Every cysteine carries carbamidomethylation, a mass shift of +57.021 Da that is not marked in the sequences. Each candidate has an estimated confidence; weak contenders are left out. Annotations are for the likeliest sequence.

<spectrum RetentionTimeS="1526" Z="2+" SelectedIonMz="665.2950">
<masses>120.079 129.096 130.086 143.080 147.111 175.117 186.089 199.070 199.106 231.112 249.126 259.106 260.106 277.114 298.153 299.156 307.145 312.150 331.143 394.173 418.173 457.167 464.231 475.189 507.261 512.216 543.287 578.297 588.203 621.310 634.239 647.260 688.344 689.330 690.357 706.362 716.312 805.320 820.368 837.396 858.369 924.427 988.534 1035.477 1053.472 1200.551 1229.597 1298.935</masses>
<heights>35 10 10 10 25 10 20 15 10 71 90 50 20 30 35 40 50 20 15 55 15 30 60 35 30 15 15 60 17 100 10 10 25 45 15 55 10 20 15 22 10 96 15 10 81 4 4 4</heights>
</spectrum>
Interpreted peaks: 147.11 = y1+ +K, 307.15 = y2+ +C, 394.17 = y3+ +S, 507.26 = y4+ +L, 578.30 = y5+ +A, 706.36 = y6+ +Q, 837.40 = y7+ +M, 924.43 = y8+ +S, 1053.47 = y9+ +E, 1200.55 = y10+ +F, 277.11 = b2+ +EF, 130.09 = y1-NH3+, 688.34 = y6-H2O+, 689.33 = y6-NH3+, 820.37 = y7-NH3+, 1035.48 = y9-H2O+, 259.11 = b2-H2O+, 475.19 = b4-H2O+, 805.32 = b7-H2O+, 249.13 = a2+, 260.11 = int MQ, 331.14 = int MQA, 418.17 = int SMQA, 120.08 = immonium F
Candidate: EFESMQALSCK (confidence 0.99)
Elemental formula: C55H88N14O20S2
Calculated monoisotopic mass: 1328.5741 Da
Error: +1.0 ppm
Cleavages seen: 10 of 10
Protein: RGG repeats nuclear RNA binding protein A-like (LOC101506597, A0A1S2XQH9)
Residues: 275-285

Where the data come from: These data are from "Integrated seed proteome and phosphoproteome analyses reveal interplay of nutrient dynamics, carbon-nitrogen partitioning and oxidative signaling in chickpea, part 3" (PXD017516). The biological source of the sample is Cicer arietinum. Protein cleavage by trypsin. The mass spectrometer used for acquisition was TripleTOF 6600.